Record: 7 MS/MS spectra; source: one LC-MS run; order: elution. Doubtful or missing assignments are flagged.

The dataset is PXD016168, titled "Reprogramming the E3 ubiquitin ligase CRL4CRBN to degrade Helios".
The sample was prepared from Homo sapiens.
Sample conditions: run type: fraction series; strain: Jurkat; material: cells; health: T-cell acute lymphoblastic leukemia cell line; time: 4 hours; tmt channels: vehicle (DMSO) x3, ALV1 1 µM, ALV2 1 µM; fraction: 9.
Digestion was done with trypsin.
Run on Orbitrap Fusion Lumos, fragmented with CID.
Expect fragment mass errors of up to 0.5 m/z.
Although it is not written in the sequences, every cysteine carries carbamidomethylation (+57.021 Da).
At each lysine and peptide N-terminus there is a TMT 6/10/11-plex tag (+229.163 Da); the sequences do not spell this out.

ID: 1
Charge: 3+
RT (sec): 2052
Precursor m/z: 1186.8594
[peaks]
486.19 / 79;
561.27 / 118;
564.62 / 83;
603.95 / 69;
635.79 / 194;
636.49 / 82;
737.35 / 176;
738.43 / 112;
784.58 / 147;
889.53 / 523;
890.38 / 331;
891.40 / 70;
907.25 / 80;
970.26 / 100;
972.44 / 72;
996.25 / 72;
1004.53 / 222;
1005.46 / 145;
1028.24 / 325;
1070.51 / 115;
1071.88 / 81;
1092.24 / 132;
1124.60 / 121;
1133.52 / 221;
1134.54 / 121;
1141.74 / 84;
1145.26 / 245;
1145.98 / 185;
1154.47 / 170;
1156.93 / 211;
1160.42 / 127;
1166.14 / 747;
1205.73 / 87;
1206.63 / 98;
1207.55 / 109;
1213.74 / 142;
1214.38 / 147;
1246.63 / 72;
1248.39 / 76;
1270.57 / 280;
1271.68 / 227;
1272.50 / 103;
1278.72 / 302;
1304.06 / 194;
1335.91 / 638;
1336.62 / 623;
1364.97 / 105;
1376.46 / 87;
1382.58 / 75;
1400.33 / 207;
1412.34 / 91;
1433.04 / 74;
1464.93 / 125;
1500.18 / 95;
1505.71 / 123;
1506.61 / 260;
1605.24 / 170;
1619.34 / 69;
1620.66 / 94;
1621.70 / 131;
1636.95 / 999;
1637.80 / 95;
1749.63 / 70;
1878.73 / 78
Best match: TAM(+15.99)STPHVAEPAENEQDEQDEN(+0.98)GAEASADLR [almost certain, 99%]
PTMs: oxidation on M3 and deamidation on N22 | Mass error: +0.7 ppm | Protein's organism: Homo sapiens | Order taken from the database: T1-T5, P6-H7, P11-E13, N14-Q16, D17-E18, G23-A26, S27-R31
Matched peaks: 1335.91 = b22++ | 889.53 = y9+ | 890.38 = y9+ M+1 | 1270.57 = b10+ | 1145.26 = y21++ | 1271.68 = b10+ M+1 | 1004.53 = y10+ | 1133.52 = y11+ | 635.79 = b10++ | 737.35 = b5+ | 784.58 = b13++ | 1005.46 = y10+ M+1 | 1213.74 = b20++ | 1092.24 = b18++ | 1505.71 = y14+ or y28++ | 1134.54 = y11+ M+1 | 561.27 = y5+ | 1070.51 = b8+ | 970.26 = b16++ | 1620.66 = y15+ | 1376.46 = y13+ | 1141.74 = b9+ | 486.19 = b7++ | 1248.39 = y12+ | 996.25 = y18++

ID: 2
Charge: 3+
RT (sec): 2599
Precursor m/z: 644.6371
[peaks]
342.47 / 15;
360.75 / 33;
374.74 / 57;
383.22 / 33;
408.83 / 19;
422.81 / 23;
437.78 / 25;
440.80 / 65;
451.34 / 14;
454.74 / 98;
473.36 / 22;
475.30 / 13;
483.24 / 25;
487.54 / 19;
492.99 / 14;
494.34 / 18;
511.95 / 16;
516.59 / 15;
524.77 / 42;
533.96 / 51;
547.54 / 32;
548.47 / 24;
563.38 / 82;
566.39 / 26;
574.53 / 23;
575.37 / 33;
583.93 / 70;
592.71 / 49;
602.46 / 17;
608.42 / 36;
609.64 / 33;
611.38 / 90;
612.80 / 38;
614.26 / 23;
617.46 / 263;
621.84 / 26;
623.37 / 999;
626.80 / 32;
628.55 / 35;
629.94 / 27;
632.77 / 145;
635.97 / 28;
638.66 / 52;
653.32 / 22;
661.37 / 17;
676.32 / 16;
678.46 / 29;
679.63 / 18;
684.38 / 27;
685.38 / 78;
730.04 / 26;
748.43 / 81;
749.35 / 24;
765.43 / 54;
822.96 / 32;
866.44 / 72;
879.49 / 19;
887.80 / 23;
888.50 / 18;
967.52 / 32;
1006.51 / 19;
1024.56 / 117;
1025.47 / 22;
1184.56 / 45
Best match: SFM(+15.99)HCGTTSDQFLR [almost certain, 99%]
PTMs: oxidation on M3 | Mass error: +1.4 ppm | Protein's organism: Homo sapiens | Order taken from the database: S1-M3, Q11-F12, L13-R14
Matched peaks: 1024.56 = y9+ | 454.74 = b5++ | 611.38 = b3+ | 563.38 = y4+ | 748.43 = b4+ | 685.38 = b10++ | 866.44 = y7+ | 765.43 = y6+ | 592.71 = y10++ | 1184.56 = y10+ | 383.22 = y6++ | 967.52 = y8+ | 822.96 = b12++ | 678.46 = y5+ | 483.24 = b6++ | 1025.47 = y9+ M+1

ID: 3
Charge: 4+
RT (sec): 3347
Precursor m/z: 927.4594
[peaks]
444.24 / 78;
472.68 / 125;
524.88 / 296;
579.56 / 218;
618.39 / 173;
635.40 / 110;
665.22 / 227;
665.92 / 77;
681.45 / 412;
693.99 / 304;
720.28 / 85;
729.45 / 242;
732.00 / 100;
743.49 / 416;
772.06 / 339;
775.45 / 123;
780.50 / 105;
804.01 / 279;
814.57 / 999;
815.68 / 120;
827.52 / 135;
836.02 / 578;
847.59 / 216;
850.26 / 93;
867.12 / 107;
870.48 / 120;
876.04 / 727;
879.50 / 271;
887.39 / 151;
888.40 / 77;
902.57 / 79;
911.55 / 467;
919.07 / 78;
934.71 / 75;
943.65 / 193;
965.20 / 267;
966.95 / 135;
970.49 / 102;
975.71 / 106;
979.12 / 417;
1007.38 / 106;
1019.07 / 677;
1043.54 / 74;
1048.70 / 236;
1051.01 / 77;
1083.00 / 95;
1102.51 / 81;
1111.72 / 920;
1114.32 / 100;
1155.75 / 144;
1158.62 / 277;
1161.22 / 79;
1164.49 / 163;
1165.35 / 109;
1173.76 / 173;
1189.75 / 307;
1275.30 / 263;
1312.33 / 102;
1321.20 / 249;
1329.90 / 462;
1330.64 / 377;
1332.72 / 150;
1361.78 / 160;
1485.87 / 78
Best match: GSGFGHN(+0.98)GVDGNGVGQSQAGSGSTPSEPHPVLEK [highly likely, 85%]
PTMs: deamidation on N7 | Mass error: +1.6 ppm | Protein's organism: Homo sapiens | Order taken from the database: G1-G5, H6-N7, G8-V9, G11-N12, P25-E27, P28-H29, P30-V31, L32-K34
Matched peaks: 814.57 = y5+ | 1111.72 = y20++ | 876.04 = y15++ | 1019.07 = y18++ | 836.02 = b16++ | 911.55 = y16++ | 1329.90 = b27++ | 979.12 = b19++ | 743.49 = b14++ | 681.45 = y10++ | 772.06 = b15++ | 1189.75 = y22++ | 693.99 = b13++ | 524.88 = y7++ | 804.01 = y13++ | 1158.62 = b10+ | 879.50 = b17++ | 965.20 = b29+++ | 1275.30 = y24++ | 1321.20 = b27-H2O++ | 1048.70 = y7+ | 847.59 = y14++ | 943.65 = b18++ | 1173.76 = b24++ | 618.39 = y3+ | 1361.78 = y10+ | 887.39 = b7+ | 1332.72 = y25++ | 775.45 = y12++ | 870.48 = b7-NH3+ or b17-H2O++ | 815.68 = y5+ M+1 | 635.40 = b5+ | 975.71 = y17++ | 1007.38 = b20++ | 732.00 = y11++ | 1083.00 = y19++ | 902.57 = y16-H2O++ | 1161.22 = y21++ | 444.24 = b7++ | 1485.87 = b14+ | 888.40 = b7+ M+1 | 1051.01 = b21++ | 1043.54 = b9+

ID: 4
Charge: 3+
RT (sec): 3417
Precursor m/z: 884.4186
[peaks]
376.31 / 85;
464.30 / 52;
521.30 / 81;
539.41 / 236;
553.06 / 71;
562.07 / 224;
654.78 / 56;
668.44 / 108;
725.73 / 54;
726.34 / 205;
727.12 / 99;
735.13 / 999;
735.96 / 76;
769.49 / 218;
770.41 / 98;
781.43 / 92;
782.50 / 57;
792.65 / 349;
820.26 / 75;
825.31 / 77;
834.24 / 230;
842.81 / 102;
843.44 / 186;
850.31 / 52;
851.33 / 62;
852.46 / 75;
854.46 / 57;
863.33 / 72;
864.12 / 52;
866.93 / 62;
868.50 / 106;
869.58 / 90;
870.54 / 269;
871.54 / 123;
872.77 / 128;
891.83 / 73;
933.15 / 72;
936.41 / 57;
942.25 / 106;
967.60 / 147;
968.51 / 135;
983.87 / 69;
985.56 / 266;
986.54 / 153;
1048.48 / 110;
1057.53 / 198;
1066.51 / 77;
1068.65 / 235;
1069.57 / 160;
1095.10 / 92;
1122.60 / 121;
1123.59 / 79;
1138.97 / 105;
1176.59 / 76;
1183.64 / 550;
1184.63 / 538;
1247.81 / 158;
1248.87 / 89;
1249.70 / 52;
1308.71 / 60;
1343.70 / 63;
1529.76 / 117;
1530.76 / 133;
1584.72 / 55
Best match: AYGPYSVTN(+0.98)CGEHDTTEYK [almost certain, 99%]
PTMs: deamidation on N9 | Mass error: +2.9 ppm | Protein's organism: Homo sapiens | Order taken from the database: A1-Y2, P4-Y5, G11-E12
Matched peaks: 735.13 = y10++ | 1183.64 = b9+ | 792.65 = y11++ | 870.54 = y5+ | 985.56 = y6+ | 539.41 = y2+ | 1068.65 = b8+ | 834.24 = b13++ or y12-H2O++ | 562.07 = y7++ | 769.49 = y4+ | 1069.57 = b8+ M+1 | 986.54 = y6+ M+1 | 967.60 = b7+ | 1530.76 = b12+ M+1 | 871.54 = y5+ M+1 | 1122.60 = y7+ | 1529.76 = b12+ | 668.44 = y3+ | 942.25 = b15++ | 868.50 = b6+ | 1138.97 = b18++ | 842.81 = y12++ | 770.41 = y4+ M+1 | 781.43 = b5+ | 376.31 = y1+ | 521.30 = b3+ | 1123.59 = y7+ M+1 | 852.46 = y5-H2O+ | 933.15 = b15-H2O++ | 1343.70 = b10+ | 1308.71 = y9+ | 782.50 = b5+ M+1 | 654.78 = y9++ | 464.30 = b2+

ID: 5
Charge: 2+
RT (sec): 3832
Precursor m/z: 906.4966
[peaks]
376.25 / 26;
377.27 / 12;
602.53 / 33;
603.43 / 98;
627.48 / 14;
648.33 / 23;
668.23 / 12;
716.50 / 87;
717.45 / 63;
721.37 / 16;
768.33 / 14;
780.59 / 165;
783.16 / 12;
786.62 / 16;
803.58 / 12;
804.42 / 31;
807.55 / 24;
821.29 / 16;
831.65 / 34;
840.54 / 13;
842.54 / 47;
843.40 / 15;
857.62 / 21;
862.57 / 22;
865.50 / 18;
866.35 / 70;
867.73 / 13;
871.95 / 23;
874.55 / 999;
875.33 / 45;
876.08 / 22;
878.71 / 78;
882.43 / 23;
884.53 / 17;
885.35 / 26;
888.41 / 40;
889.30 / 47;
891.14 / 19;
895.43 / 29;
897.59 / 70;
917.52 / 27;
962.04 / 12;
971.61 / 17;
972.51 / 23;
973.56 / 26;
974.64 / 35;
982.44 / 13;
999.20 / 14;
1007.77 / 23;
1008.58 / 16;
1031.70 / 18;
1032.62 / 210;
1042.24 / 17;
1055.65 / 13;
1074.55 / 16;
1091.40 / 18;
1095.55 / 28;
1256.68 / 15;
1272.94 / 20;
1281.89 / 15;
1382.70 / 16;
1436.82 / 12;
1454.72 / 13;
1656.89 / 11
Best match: SLTGESLN(+0.98)GM(+15.99)VTK [almost certain, 99%]
PTMs: deamidation on N8 and oxidation on M10 | Mass error: +1.9 ppm | Protein's organism: Homo sapiens | Order taken from the database: S1-E5, G9-T12
Matched peaks: 1032.62 = b8+ | 780.59 = y5+ | 897.59 = p-H2O++ | 804.42 = b6+ | 895.43 = y6+ | 1095.55 = y8+ | 917.52 = b7+ | 376.25 = y1+

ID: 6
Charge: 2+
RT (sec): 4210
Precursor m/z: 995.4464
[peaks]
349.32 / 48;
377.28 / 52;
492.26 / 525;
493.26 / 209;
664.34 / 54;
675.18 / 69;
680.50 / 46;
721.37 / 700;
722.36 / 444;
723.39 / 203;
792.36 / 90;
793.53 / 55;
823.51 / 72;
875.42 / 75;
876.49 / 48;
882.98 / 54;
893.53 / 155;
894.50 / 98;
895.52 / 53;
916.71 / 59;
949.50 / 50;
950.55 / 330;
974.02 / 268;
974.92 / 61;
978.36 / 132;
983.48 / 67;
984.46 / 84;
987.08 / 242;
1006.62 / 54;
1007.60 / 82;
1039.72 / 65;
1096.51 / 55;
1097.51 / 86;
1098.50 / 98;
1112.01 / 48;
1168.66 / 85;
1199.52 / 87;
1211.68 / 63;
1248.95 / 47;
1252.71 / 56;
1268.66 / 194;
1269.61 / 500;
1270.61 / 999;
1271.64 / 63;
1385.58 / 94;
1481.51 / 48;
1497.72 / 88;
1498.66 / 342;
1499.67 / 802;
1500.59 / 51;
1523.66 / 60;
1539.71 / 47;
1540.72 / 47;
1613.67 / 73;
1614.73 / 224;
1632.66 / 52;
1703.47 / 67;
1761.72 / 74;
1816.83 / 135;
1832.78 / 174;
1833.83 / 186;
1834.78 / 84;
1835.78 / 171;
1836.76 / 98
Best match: FDGGDATICCGSCALR selected as M+1 [highly likely, 90%]
PTMs: only the fixed ones | Protein's organism: Homo sapiens | Order taken from the database: G3-D5, C10-R16
Matched peaks: 721.37 = b5+ | 492.26 = b2+ | 493.26 = b2+ M+1 | 1268.66 = y11+ | 893.53 = b7+ | 894.50 = b7+ M+1 | 792.36 = b6+ | 1497.72 = y14+ | 875.42 = b7-H2O+ | 1613.67 = b13-NH3+ | 823.51 = y7+ | 983.48 = y8+ | 793.53 = b6+ M+1 | 1096.51 = y9+ | 1006.62 = b8+ | 377.28 = b1+ | 349.32 = a1+ | 876.49 = b7-H2O+ M+1

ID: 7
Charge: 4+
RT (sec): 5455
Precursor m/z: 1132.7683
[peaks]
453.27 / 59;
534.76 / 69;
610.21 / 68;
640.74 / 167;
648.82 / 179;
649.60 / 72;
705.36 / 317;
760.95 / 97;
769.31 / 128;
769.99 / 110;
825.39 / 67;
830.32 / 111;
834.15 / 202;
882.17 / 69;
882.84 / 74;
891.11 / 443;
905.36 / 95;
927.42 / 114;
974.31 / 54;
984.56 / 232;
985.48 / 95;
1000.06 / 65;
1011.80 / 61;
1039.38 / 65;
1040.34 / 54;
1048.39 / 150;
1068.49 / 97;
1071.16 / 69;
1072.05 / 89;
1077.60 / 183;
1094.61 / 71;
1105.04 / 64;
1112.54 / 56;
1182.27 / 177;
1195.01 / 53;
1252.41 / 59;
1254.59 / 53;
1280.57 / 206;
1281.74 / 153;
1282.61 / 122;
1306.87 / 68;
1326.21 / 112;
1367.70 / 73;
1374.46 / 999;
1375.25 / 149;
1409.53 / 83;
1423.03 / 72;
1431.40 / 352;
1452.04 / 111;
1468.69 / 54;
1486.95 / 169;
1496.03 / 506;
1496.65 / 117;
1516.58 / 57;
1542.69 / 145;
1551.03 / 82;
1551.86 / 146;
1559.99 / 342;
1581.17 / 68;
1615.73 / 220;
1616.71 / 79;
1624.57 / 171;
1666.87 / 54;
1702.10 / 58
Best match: M(+15.99)HNYNYGGNLQENPSGPSLMHGQTWTSPAQGPGYSQGYR selected as M+1 [more likely than not, 75%]; alternatively M(+15.99)HNYNYGGNLQEN(+0.98)PSGPSLMHGQTWTSPAQGPGYSQGYR [less likely, 20%]
The extra dalton could be deamidation or an isotope peak.
Protein's organism: Homo sapiens
Matched peaks, assuming the first: 1374.46 = y26++ | 1496.03 = y28++ | 891.11 = b13++ | 1431.40 = y27++ | 1559.99 = y29++ | 705.36 = b10++ | 984.56 = y9+ | 1280.57 = y12+ | 834.15 = b12++ | 648.82 = b9++ | 1182.27 = b8+ or b30+++ | 1624.57 = b27++ | 1486.95 = y28-H2O++ | 640.74 = y12++ | 1281.74 = y12+ M+1 | 769.31 = b11++ | 927.42 = y8+ | 830.32 = y7+ | 1068.49 = b6+ | 905.36 = b5+ | 985.48 = y9+ M+1 | 1409.53 = b10+ | 1551.03 = y29-H2O++ or y29-NH3++ | 1367.70 = y13+ | 534.76 = b6++ | 1039.38 = y19++ | 1105.04 = y20++ | 1252.41 = b33+++ | 453.27 = b5++ | 1702.10 = y32++ | 1112.54 = y10+ | 1666.87 = b12+ | 1468.69 = y14+